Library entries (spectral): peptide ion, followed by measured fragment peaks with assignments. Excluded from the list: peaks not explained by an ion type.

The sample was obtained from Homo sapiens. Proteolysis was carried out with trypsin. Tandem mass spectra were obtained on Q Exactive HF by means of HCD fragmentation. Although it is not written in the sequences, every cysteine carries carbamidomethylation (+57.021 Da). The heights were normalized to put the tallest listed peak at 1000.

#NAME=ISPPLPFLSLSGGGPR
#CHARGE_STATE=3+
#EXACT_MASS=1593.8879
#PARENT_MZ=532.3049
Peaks
120.081:1000(F immonium) 165.102:94(y3^2) 173.129:192(a2) 175.119:194(y1) 201.123:173(b2)
212.103:65(internal GGP) 217.135:63(internal PF-CO) 233.165:116(internal FL-CO) 245.129:76(internal PF) 255.145:79(y2-NH3)
261.159:54(internal FL) 308.197:143(internal PPL) 386.215:99(y4) 395.228:54(b4) 443.235:239(y5)
508.313:84(b5) 530.268:685(y6) 552.318:165(internal PPLPF) 605.364:61(b6) 643.351:86(y7)
665.401:70(internal PPLPFL) 697.892:60(y14^2) 730.382:243(y8) 734.423:156(b7-H2O) 752.432:146(b7)
843.466:96(y9) 1087.585:75(y11)
Reliability: 99%

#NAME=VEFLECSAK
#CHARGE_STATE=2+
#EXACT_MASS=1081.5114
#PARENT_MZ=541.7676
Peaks
120.081:507(F immonium) 129.102:426(y1-H2O) 130.086:144(y1-NH3) 147.113:199(y1) 201.123:1000(a2)
218.149:91(y2) 229.118:674(b2) 233.165:120(internal FL-CO) 261.159:109(internal FL) 305.183:113(y3)
390.201:58(internal EFL) 465.213:269(y4) 576.243:61(y5-H2O) 594.255:401(y5) 707.338:393(y6)
854.406:992(y7) 965.435:55(y8-H2O) 983.449:190(y8)
Reliability: 90%

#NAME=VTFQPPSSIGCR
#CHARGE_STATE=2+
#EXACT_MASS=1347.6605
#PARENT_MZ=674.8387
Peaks
120.081:430(F immonium) 133.043:58(C(cam) immonium) 173.129:93(a2) 175.119:270(y1) 183.113:70(b2-H2O)
201.123:160(b2) 330.181:142(b3-H2O) 377.182:60(internal TFQ) 388.690:87(y7^2) 437.216:412(y8^2)
492.241:57(y9-H2O^2) 679.323:58(y6) 776.372:206(y7) 873.425:1000(y8) 984.456:87(y9-NH3)
1001.482:69(y9)
Reliability: 99%